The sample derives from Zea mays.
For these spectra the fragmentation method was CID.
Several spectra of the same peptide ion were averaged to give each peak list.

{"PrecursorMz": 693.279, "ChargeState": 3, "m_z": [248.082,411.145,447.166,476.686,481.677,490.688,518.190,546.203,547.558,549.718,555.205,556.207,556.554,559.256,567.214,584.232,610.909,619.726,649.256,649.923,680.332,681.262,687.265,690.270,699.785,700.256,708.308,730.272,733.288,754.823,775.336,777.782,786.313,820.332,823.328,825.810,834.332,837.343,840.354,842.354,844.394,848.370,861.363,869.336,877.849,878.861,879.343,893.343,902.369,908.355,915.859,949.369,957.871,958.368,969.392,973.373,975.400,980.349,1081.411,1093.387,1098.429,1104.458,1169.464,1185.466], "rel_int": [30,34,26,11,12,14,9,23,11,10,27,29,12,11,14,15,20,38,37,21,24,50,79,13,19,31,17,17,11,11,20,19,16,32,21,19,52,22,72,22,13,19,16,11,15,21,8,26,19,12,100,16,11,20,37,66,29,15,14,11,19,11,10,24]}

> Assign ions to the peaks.
248.08 -> y2 +DN, 411.15 -> y3 +Y, 680.33 -> y5 +RI, 840.35 -> y6 +C(+57.02), 969.39 -> y7 +E, 1098.43 -> y8 +E, 549.72 -> y8^2, 1185.47 -> y9 +S, 877.85 -> y14^2, 957.87 -> y15^2 +C(+57.02), 567.21 -> b4, 681.26 -> b5 +N, 893.34 -> b7 +PD, 447.17 -> b7^2, 980.35 -> b8 +S, 490.69 -> b8^2, 555.21 -> b9^2 +E, 619.73 -> b10^2 +E, 777.78 -> b12^2 +C(+57.02)R, 834.33 -> b13^2 +I, 915.86 -> b14^2 +Y, 973.37 -> b15^2 +D, 823.33 -> y6-NH3, 476.69 -> y7-NH3^2, 1081.41 -> y8-NH3, 584.23 -> y9-H2O^2, 690.27 -> y11-H2O^2, 869.34 -> y14-NH3^2, 949.37 -> y15-NH3^2, 481.68 -> b8-H2O^2, 546.20 -> b9-H2O^2, 825.81 -> b13-NH3^2, 687.27 -> p-H2O^3, 518.19 -> int C(+57.02)KDN, 559.26 -> int EC(+57.02)RI, 958.37 -> y15^2 isotope

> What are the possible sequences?
YC(+57.02)KDNPDSEEC(+57.02)RIYDN
Confidence in the match: near certain
Other contenders: -

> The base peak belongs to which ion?
Identity of m/z 915.859: b14^2 - the first 14 residues (YCKDNPDSEECRIY), charge 2+.

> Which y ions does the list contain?
y2, y3, y5, y6, y7, y8, y9, y14 and y15.